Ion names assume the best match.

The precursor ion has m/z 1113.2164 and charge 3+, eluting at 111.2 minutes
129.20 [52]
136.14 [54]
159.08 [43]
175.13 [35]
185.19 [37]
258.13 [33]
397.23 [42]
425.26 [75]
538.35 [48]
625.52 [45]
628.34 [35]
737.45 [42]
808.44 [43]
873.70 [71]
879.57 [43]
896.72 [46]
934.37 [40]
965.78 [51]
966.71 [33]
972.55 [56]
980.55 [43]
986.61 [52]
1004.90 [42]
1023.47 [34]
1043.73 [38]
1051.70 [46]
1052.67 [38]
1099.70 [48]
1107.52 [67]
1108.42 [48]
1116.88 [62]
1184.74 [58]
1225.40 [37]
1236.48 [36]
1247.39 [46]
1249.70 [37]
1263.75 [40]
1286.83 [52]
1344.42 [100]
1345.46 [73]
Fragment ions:
m/z 175.13: y1 +R
m/z 1249.70: y10
m/z 625.52: y10 2+
m/z 873.70: y15 2+
m/z 965.78: y17 2+ +AL
m/z 1023.47: y18 2+ +D
m/z 1184.74: y21 2+ +HGE
m/z 1236.48: y22 2+ +C
m/z 1286.83: y23 2+ +T
m/z 1344.42: y24 2+ +D
m/z 896.72: y24 3+
m/z 934.37: y25 3+ +I
m/z 1004.90: y27 3+ +VL
m/z 425.26: b4
m/z 538.35: b5 +L
Candidate peptides:
* (pyro)-QVDVLIDTCHGEDALPNGLDVTFEVTELRR (0.90)
Molecular formula: C144H229N39O50S
Monoisotopic mass: 3336.6296 Da
Precursor mass error: -0.7 ppm
Intensity explained: 40%
Backbone bonds with an ion: 12 of 29
From protein: Sorting and assembly machinery component 50 homolog (Samm50, Q8BGH2)
Location: 98-127
Observed mass: 3336.627 Da
Order taken from the database: Q1-D3, H10-E12, A14-L15, P16-D20, V21-R29

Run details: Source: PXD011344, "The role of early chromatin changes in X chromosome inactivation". The sample was prepared from Mus musculus. The sample: strain: TX1072 female embryonic stem cell line or derived clone; material: embryonic stem cell nuclear extract; extract: anti-FLAG immunoprecipitation, on-bead digest. Digestion: trypsin. Instrument: Orbitrap Fusion; fragmentation: HCD. MS2 resolution: low (0.5 m/z tolerance).